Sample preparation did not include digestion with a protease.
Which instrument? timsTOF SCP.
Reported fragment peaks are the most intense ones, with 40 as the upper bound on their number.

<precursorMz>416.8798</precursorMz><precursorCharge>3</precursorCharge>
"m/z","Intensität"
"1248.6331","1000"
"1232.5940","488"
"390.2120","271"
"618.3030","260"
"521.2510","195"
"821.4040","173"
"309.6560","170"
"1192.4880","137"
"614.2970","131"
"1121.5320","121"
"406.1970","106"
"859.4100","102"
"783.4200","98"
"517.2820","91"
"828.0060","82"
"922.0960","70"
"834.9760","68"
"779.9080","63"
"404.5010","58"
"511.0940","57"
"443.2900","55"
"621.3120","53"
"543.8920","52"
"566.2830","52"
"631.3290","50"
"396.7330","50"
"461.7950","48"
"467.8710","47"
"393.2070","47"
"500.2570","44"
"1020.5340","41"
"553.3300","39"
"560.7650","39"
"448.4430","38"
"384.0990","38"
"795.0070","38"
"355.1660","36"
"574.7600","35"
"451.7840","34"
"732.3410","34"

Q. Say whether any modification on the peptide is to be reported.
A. Nope.

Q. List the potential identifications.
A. KMKENPMTNR
Match confidence: near certain, 99%

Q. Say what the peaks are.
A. 390.2120 = y3, 521.2510 = y4, 618.3030 = y5, 309.6560 = y5^2, 732.3410 = y6, 560.7650 = y9^2, 517.2820 = b4, 631.3290 = b5, 859.4100 = b7, 500.2570 = b4-17, 614.2970 = b5-17, 1248.6331 = prec

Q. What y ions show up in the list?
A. y3, y4, y5, y6 and y9.